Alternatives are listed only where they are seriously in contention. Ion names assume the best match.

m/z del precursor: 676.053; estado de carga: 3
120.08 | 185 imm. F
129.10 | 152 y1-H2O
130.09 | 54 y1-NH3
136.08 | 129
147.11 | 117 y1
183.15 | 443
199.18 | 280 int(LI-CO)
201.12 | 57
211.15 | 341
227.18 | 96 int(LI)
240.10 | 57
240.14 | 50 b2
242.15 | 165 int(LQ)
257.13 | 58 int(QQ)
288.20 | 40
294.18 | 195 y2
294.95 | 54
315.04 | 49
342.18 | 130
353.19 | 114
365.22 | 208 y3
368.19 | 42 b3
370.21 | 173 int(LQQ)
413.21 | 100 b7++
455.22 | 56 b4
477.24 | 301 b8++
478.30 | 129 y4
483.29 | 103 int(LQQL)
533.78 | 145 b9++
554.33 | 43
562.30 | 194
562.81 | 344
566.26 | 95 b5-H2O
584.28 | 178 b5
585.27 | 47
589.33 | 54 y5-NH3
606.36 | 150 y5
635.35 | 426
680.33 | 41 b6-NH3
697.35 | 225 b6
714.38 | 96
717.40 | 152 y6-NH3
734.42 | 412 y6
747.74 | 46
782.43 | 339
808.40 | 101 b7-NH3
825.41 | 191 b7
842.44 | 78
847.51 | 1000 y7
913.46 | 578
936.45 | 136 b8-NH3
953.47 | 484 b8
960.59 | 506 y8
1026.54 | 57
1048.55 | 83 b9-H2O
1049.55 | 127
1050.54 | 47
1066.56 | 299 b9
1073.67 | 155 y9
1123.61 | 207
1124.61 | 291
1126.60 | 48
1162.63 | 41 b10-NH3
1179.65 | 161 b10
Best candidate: [-17.0265]-QKQSELQQLILQQIAFK (confident)
Modified residues: cyclisation to pyroglutamate on the N-terminus
Chemical formula: C92H152N24O27
Calculated mass: 2025.1259 Da
Explained intensity: 62%
Measured neutral mass: 2025.137 Da

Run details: The sample was sourced from Homo sapiens. Proteins were proteolysed with trypsin. Fragmentation type: HCD.